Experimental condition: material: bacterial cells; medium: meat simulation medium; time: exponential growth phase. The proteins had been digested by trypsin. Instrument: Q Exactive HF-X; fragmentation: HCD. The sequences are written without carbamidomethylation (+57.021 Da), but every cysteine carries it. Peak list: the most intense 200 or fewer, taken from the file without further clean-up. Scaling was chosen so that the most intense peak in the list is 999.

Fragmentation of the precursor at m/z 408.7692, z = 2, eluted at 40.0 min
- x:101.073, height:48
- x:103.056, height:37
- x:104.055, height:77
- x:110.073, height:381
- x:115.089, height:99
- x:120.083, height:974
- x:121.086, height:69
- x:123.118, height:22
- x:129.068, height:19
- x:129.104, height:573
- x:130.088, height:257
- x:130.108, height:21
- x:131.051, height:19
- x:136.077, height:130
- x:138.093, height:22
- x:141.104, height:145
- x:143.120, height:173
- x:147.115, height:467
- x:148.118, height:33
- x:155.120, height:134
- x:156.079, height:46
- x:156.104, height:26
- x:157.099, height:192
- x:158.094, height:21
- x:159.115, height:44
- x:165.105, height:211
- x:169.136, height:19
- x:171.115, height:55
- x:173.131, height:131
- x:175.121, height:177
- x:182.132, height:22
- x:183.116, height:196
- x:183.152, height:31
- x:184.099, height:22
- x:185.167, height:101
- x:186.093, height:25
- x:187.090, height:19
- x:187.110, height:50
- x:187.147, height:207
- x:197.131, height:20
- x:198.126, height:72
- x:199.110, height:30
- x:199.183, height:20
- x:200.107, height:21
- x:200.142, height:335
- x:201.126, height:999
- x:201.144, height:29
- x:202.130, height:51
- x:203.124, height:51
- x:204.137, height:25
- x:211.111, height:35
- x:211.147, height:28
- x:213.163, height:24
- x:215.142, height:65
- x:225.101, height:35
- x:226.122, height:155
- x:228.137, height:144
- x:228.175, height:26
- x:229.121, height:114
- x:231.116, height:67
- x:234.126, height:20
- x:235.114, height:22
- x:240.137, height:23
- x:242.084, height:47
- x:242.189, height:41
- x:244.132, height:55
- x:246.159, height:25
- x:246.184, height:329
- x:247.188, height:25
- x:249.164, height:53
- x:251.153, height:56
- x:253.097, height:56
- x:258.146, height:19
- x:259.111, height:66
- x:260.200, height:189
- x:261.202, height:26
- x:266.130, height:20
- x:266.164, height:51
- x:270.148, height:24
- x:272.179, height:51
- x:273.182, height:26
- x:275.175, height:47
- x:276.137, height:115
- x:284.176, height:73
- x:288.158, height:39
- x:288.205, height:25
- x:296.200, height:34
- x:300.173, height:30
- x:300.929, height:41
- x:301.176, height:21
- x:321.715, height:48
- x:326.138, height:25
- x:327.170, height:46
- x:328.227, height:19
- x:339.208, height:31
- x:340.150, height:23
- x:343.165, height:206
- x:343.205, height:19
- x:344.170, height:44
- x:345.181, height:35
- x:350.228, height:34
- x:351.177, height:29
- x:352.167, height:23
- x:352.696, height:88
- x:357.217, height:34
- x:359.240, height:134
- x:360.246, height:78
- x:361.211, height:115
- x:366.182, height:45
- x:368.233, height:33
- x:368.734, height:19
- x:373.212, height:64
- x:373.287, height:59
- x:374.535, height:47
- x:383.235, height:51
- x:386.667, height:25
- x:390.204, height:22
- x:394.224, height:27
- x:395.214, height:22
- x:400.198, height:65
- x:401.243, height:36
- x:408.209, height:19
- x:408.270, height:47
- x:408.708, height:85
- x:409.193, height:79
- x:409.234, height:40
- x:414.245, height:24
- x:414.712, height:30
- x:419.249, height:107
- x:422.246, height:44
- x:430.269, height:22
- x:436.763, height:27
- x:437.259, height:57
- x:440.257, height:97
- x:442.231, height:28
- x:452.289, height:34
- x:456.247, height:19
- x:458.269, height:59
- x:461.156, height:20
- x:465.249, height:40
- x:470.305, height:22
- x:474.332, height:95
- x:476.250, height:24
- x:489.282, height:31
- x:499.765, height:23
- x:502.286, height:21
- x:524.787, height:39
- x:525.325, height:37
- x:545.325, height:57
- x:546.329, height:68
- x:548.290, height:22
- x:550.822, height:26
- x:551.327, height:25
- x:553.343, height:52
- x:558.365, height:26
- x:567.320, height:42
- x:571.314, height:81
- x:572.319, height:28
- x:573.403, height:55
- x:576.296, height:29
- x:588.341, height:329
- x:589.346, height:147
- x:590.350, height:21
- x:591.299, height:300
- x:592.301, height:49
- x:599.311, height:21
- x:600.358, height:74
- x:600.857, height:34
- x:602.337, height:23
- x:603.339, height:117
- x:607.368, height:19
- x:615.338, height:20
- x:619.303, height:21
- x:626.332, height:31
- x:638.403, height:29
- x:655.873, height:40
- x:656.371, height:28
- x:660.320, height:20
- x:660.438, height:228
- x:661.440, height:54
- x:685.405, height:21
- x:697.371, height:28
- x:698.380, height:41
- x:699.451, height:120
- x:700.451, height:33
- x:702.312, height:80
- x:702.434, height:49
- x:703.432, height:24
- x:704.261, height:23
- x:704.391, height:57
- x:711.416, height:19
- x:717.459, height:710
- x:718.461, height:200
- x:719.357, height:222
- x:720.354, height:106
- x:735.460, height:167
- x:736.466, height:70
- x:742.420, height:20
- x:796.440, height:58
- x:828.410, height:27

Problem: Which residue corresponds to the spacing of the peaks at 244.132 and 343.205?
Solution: Delta = 99.073; match: valine (V) (residue mass 99.068).

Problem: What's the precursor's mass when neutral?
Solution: With 1.00728 as the proton mass, (m/z − 1.00728) × 2 = 815.524 Da.

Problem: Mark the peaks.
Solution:
129.104	a2
130.088	y1-NH3
130.108	a2 isotope
147.115	y1
148.118	y1 isotope
157.099	b2
226.122	b3-H2O
242.189	y2-H2O
244.132	b3
260.200	y2
261.202	y2 isotope
270.148	int. SVT-H2O
288.158	int. SVT
321.715	y6-H2O++
328.227	int. TLL
343.205	b4
345.181	int. GSVT
350.228	y7-H2O++
373.287	y3
401.243	int. SVTL
474.332	y4
573.403	y5
660.438	y6
661.440	y6 isotope
699.451	y7-H2O
700.451	y7-H2O isotope
717.459	y7
718.461	y7 isotope

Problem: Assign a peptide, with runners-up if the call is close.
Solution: VGSVTLLK
ID confidence: 0.99

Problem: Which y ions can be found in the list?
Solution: y1, y2, y3, y4, y5, y6 and y7.